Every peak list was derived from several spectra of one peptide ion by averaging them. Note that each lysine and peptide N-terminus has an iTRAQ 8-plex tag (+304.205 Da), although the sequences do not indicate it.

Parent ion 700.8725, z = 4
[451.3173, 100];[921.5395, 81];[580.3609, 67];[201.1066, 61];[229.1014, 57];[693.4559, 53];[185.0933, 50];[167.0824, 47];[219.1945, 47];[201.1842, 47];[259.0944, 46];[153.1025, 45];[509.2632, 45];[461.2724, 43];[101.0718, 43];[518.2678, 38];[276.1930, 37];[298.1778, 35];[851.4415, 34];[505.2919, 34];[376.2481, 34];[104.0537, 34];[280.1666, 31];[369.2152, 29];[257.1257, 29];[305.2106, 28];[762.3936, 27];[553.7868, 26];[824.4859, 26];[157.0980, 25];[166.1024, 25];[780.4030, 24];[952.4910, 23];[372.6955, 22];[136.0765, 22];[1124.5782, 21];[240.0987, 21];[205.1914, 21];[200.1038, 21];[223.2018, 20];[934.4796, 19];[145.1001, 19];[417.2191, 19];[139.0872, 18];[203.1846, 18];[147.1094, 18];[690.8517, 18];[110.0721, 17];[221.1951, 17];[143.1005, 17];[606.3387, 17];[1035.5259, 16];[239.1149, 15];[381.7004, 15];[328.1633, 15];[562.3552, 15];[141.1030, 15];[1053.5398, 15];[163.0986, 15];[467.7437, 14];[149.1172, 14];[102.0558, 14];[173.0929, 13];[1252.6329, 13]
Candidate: AETSSATTAQQMPSLAPMLEK
Probability correct: 99%
Runners-up: n/a
Mods: only the fixed ones
Calculated monoisotopic mass: 2799.4608 Da
Bond coverage: 13 of 20
Protein's organism: Escherichia coli
Peak assignments:
451.32 y1
580.36 y2
824.49 y4
921.54 y5
461.27 y5++
376.25 b1
505.29 b2
606.34 b3
780.40 b5
851.44 b6
952.49 b7
1053.54 b8
1124.58 b9
1252.63 b10
562.36 y2-H2O
762.39 b5-H2O
934.48 b7-H2O
1035.53 b8-H2O
280.17 internal-PSL-H2O
298.18 internal-PSL
328.16 internal-AQQ
369.22 internal-PSLA
101.07 imm Q
102.06 imm E
104.05 imm M
305.21 whole tag

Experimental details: Species of origin: Escherichia coli. These are HCD spectra.